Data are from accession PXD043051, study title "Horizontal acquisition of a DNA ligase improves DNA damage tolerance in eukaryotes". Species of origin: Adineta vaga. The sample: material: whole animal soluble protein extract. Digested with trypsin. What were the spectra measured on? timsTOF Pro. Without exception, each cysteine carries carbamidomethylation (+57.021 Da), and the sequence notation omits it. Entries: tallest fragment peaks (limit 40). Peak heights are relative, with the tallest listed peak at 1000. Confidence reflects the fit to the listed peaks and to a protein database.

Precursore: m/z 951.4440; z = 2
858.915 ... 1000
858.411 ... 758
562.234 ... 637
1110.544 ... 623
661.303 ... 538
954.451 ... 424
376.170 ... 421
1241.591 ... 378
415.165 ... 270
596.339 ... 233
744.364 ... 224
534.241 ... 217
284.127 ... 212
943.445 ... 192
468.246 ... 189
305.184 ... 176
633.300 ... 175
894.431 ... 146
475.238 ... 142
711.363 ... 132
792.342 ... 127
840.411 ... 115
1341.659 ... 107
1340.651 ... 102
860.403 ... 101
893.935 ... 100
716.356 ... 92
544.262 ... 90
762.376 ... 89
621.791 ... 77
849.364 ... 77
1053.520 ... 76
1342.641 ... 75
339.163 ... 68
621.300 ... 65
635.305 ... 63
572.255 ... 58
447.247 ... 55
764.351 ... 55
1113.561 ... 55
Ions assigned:
y3+ +TGK	305.184
y4+ +Y	468.246
y5+ +K	596.339
y6+ +D	711.363
y7+ +E	840.411
y8+ +N	954.451
y9+ +V	1053.520
y10+ +G	1110.544
y11+ +M	1241.591
y11++	621.300
y12+ +V	1340.651
y13++ +F	744.364
y15++ +PM	858.411
y16++ +A	893.935
b3+ +DAP	284.127
b4+ +M	415.165
b5+ +F	562.234
b6+ +V	661.303
b7+ +M	792.342
b8+ +G	849.364
a5+	534.241
a7+	764.351
PMF internal	376.170
PMFV internal	475.238
y15++ iso1	858.915
y16++ iso1	894.431
y12+ iso1	1341.659
Peptide matches: {"DAPMFVMGVNEDKYTGK": "99%"}
Modified residues: none
Cleavages seen: 14 of 16
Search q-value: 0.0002
Specificity: one end was not made by the enzyme